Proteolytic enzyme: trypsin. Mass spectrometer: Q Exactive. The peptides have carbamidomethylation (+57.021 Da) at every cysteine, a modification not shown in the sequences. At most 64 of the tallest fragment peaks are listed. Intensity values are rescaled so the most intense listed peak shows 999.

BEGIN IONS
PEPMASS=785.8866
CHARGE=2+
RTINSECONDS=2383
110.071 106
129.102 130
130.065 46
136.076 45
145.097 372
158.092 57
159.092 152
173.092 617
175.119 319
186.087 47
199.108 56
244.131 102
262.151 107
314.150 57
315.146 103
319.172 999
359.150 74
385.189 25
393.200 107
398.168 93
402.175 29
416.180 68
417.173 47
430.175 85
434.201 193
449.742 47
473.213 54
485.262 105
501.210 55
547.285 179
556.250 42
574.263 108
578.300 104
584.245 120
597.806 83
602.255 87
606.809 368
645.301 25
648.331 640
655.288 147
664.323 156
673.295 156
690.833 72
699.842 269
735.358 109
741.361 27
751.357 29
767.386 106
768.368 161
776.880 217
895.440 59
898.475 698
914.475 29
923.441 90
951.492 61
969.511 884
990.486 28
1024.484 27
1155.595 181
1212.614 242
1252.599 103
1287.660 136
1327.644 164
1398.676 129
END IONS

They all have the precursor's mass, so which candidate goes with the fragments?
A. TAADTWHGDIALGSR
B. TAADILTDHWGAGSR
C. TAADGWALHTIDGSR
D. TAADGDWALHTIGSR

The answer is TAADGWALHTIDGSR, option C. b and y ions matched: 14 for A, 14 for B, 28 for C and 17 for D.

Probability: 0.99
Peak labels:
ion	m/z
Imm-H	110.071
a2	145.097
y1-17	158.092
Imm-W	159.092
b2	173.092
y1	175.119
b3	244.131
y2	262.151
GWA internal	315.146
y3	319.172
y7(2+)	393.200
b5-18	398.168
b5	416.180
y4-17	417.173
ADGW internal	430.175
y4	434.201
y8(2+)	449.742
y9(2+)	485.262
y5	547.285
a6	574.263
y10(2+)	578.300
b6-18	584.245
y11-18(2+)	597.806
b6	602.255
y11(2+)	606.809
a7	645.301
y6	648.331
b7-18	655.288
y12(2+)	664.323
b7	673.295
y13-18(2+)	690.833
y13(2+)	699.842
y14(2+)	735.358
y7-18	767.386
b8-18	768.368
prec-18(2+)	776.880
a9	895.440
y8	898.475
b9	923.441
y9-18	951.492
y9	969.511
b10	1024.484
y10	1155.595
y11	1212.614
b12	1252.599
y12	1327.644
y13	1398.676